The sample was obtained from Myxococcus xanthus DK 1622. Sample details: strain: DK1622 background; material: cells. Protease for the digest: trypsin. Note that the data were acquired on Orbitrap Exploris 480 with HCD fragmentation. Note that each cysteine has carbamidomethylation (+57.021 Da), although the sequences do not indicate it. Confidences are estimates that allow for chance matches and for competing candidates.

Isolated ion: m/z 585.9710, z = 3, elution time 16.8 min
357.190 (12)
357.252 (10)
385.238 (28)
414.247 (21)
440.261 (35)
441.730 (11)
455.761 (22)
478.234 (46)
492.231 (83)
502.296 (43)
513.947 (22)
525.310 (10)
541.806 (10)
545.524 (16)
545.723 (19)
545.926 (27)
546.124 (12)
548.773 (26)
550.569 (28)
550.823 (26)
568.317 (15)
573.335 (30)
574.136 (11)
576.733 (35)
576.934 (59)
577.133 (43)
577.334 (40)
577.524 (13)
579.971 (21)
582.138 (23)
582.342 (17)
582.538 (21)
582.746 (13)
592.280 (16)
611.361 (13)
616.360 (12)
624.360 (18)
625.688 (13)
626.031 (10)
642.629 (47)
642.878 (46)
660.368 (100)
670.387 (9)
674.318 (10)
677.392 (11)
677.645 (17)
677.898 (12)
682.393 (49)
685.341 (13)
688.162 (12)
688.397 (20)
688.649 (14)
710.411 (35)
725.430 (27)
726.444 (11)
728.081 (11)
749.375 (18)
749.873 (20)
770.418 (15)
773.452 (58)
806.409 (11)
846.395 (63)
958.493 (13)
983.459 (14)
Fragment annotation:
y4	502.296
y5 +A	573.335
y6 +S	660.368
y7 +L	773.452
y8^2+ +H	455.761
y10^2+ +TA	541.806
y14^2+	770.418
y14^3+	513.947
b6	674.318
b8 +TA	846.395
b9 +H	983.459
b9^2+	492.231
b10^2+ +L	548.773
b11^2+ +S	592.280
prec-18^3+	579.971
Peptide call: TDVSRDTAHLSAVVER - probable, 90%
Modified residues: none; Elemental formula: C72H122N24O27; Theoretical neutral mass: 1754.8911 Da; Share of listed intensity explained: 34%; Backbone bonds with an ion: 7 of 15; Species: Myxococcus xanthus; Precursor neutral mass: 1754.891 Da; Stretches of unproven order: T1-D2, V3-D6, T7-A8, V13-R16